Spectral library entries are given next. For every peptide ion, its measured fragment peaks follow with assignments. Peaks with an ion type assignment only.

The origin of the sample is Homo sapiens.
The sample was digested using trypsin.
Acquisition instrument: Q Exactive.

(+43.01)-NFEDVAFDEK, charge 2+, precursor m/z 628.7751
120.081 6 immonium F
129.102 3 y1-H2O
147.113 3 y1
158.056 7 b1
249.123 3 internal FE-CO
258.144 10 y2-H2O
276.156 8 y2
277.120 2 internal FE
286.140 4 internal DVA
305.124 7 b2
334.139 4 internal AFD
391.183 17 y3
392.142 7 internal FED
532.171 6 b4-NH3
538.250 22 y4
549.196 7 b4
609.290 44 y5
708.357 9 y6
823.384 100 y7
952.423 75 y8
Confidence: 0.85

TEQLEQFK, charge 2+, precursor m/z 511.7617
120.081 1 immonium F
130.086 1 y1-NH3
147.113 2 y1
203.103 26 a2
231.097 11 b2
240.098 6 internal EQ-H2O
242.150 1 internal QL
258.108 5 internal EQ
294.181 16 y2
359.157 5 b3
371.194 11 internal EQL
387.711 12 y6-H2O++
405.214 19 y3-NH3
422.241 10 y3
533.277 20 y4-H2O
551.284 40 y4
664.368 60 y5
775.401 100 y6-NH3
792.424 51 y6
Confidence: 0.99

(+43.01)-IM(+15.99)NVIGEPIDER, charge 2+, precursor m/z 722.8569
175.119 1 y1
262.086 4 internal M(+15.99)N
304.162 10 y2
361.154 3 internal M(+15.99)NV
401.150 1 b3-NH3
418.176 10 b3
474.239 2 internal M(+15.99)NVI
489.247 3 a4
517.246 10 b4
612.301 3 y5-NH3
629.326 28 y5
758.373 4 y6
815.390 63 y7
928.473 100 y8
1141.584 26 y10
Confidence: 0.85

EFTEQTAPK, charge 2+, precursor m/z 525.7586
120.081 6 immonium F
129.103 5 y1-H2O
130.086 3 y1-NH3
147.113 6 y1
226.155 6 y2-H2O
244.166 40 y2
249.124 24 a2
259.108 9 b2-H2O
315.203 11 y3
360.158 9 b3-H2O
416.251 17 y4
544.311 28 y5
673.351 55 y6
774.397 100 y7
Confidence: 0.99